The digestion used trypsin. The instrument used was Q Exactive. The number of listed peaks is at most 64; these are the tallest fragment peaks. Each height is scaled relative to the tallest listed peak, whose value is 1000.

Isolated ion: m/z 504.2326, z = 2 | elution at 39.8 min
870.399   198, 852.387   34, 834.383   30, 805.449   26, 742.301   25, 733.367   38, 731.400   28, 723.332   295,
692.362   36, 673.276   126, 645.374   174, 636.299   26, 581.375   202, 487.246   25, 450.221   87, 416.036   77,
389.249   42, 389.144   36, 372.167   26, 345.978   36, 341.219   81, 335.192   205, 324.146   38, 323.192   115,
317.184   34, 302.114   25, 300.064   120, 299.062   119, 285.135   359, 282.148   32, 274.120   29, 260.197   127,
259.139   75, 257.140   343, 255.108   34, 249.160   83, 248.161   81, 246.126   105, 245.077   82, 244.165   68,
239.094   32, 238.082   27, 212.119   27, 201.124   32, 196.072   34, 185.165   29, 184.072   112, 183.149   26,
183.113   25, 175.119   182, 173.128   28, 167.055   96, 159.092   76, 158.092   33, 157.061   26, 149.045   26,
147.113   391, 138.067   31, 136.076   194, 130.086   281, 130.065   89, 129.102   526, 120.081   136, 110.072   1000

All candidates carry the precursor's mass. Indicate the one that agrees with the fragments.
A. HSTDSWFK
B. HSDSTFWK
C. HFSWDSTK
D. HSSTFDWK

C fits best. Looking at matched b and y ions, we get 2 for A, 2 for B, 10 for C and 2 for D.

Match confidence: secure, 99%
Annotated peaks: 147.113 y1 | 248.161 y2 | 335.192 y3 | 450.221 y4 | 636.299 y5 | 723.332 y6 | 870.399 y7 | 285.135 b2 | 372.167 b3 | 673.276 b5 | 129.102 y1-H2O | 130.086 y1-NH3 | 317.184 y3-H2O | 852.387 y7-H2O | 742.301 b6-H2O | 257.140 a2 | 246.126 int(SW-CO) | 274.120 int(SW) | 302.114 int(WD) | 389.144 int(SWD) | 110.072 imm. H | 120.081 imm. F | 159.092 imm. W